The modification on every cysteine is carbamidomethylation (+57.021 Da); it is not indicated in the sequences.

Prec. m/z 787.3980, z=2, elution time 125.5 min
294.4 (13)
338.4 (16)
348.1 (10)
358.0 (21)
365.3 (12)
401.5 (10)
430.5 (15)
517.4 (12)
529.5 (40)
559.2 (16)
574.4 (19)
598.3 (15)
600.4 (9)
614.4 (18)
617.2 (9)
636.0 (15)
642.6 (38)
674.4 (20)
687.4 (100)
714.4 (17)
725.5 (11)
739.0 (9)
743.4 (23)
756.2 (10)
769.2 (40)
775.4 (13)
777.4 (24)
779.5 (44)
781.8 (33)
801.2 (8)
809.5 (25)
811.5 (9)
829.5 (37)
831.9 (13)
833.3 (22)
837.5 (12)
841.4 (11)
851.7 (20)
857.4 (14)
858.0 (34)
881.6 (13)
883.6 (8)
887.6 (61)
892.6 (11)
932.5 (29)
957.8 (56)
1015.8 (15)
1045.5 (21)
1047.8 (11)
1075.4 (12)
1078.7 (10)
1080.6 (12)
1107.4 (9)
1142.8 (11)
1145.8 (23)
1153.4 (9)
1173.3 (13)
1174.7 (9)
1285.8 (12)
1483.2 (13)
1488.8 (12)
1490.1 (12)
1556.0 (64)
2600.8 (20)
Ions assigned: y3 +IIR = 401.5; y4 +Q = 529.5; y5 +L = 642.6; y8 +GGM = 887.6; y9 +Q = 1015.8; b6 = 687.4; b9 +GGM = 932.5; b10 +L = 1045.5
Proposed sequence: CIGVEQGGMLQIIR
Confidence in the match: 0.99
Formula: C66H116N20O20S2; Calculated mass: 1572.8116 Da; Explained intensity: 24%; Bond coverage: 5 of 13; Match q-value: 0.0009; From protein: Large ribosomal subunit protein bL25 (rplY, A0A975GFX0); Protein positions: 117-130; Measured neutral mass: 1572.781 Da

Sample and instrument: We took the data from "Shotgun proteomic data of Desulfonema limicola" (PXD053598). The sample is from Desulfonema limicola str. Jadebusen. Sample conditions: strain: Jadebusen; material: cells; extract: whole-cell urea/thiourea lysate, tryptic in-solution digest (shotgun). Proteins were digested with trypsin. The instrument was Bruker Daltonics amaZon series. Fragment tolerance: 0.5 m/z.